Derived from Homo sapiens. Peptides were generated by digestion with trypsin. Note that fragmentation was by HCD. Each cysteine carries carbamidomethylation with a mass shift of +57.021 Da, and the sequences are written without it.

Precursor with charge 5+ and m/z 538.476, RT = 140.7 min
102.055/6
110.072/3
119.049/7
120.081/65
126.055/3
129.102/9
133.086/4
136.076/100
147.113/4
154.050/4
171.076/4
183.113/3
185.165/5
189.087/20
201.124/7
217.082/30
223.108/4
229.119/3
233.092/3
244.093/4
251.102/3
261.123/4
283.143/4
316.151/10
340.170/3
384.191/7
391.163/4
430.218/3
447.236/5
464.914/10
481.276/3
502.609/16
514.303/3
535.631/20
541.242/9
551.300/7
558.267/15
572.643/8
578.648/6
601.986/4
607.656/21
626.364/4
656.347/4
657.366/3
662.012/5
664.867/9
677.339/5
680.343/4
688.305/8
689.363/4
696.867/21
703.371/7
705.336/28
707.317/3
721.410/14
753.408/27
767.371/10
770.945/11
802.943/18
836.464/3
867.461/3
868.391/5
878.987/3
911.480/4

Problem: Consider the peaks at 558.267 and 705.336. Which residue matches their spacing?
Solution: The separation is 147.069, consistent with phenylalanine (F) at residue mass 147.068.

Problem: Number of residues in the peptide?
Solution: Peptide length = 22 residues.

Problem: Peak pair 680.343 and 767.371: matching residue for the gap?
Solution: The observed gap, 87.028, agrees with the residue mass of serine (S), 87.032.

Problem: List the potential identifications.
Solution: KWDQFYSEVLGRPTTLSETM(ox)RK, 0.99

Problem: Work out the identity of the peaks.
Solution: y1 (147.113), y4 (551.300), y5 (680.343), y6 (767.371), y6²⁺ (384.191), y12²⁺ (696.867), y12³⁺ (464.914), y13²⁺ (753.408), y13³⁺ (502.609), y14²⁺ (802.943), y14³⁺ (535.631), y15²⁺ (867.461), y15³⁺ (578.648), y16³⁺ (607.656), y17³⁺ (662.012), b4 (558.267), b5 (705.336), y1-H2O (129.102), y6-CH4SO (703.371), y12-CH4SO²⁺ (664.867), y13-CH4SO²⁺ (721.410), y14-CH4SO²⁺ (770.945), b4-NH3 (541.242), b5-NH3 (688.305), a5 (677.339), LS-H2O internal (183.113), SE-CO internal (189.087), LS internal (201.124), SE internal (217.082), YS-CO internal (223.108), EV internal (229.119), YS-H2O internal (233.092), DQ internal (244.093), YS internal (251.102), SEV internal (316.151), DQF internal (391.163), Imm-E (102.055), Imm-F (120.081), Imm-Y (136.076)

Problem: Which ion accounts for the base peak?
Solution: That's Imm-Y at m/z 136.076, in other words the immonium ion of tyrosine.

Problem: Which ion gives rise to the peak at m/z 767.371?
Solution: At m/z 767.371 the ion is y6, which denotes the last 6 residues (SETMRK), charge 1+.